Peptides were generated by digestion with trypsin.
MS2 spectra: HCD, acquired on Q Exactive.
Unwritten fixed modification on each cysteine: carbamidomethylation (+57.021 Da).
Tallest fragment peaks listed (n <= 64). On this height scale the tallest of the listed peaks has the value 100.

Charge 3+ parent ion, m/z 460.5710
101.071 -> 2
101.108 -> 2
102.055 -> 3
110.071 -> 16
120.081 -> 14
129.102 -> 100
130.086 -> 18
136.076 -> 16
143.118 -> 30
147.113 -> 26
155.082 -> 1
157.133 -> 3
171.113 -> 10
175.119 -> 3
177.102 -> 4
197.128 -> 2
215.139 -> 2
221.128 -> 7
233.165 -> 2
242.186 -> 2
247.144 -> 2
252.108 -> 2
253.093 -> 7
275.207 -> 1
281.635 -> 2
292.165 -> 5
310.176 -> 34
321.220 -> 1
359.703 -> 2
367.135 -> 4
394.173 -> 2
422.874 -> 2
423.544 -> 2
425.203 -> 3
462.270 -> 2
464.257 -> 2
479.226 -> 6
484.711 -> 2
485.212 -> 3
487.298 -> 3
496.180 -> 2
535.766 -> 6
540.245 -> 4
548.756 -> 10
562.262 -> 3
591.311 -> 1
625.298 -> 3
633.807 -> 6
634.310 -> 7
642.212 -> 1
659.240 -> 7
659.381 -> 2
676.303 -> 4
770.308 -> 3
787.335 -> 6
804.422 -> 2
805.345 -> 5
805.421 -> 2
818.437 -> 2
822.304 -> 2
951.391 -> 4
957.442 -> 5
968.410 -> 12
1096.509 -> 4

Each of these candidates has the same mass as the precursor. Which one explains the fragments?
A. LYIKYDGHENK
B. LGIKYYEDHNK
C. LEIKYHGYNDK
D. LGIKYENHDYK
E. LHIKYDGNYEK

LGIKYENHDYK (D). Matched b and y ions: 2 for A, 8 for B, 2 for C, 15 for D and 2 for E.

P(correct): 0.99
Assigned peaks:
- 101.11: Imm-K
- 102.06: Imm-E
- 110.07: Imm-H
- 129.10: y1-H2O
- 130.09: y1-NH3
- 136.08: Imm-Y
- 143.12: a2
- 147.11: y1
- 171.11: b2
- 242.19: internal IK
- 252.11: internal NH
- 253.09: internal HD
- 281.64: y4^2
- 292.17: y2-H2O
- 310.18: y2
- 367.14: internal NHD
- 394.17: y6-H2O^2
- 422.87: y10^3
- 425.20: y3
- 462.27: internal GIKY
- 484.71: y7^2
- 496.18: internal ENHD
- 535.77: b9^2
- 540.25: y8-NH3^2
- 548.76: y8^2
- 562.26: y4
- 625.30: y10-NH3^2
- 633.81: y10^2
- 634.31: y10^2 M+1
- 676.30: y5
- 787.34: y6-H2O
- 805.35: y6
- 818.44: b7
- 951.39: y7-NH3
- 968.41: y7
- 1096.51: y8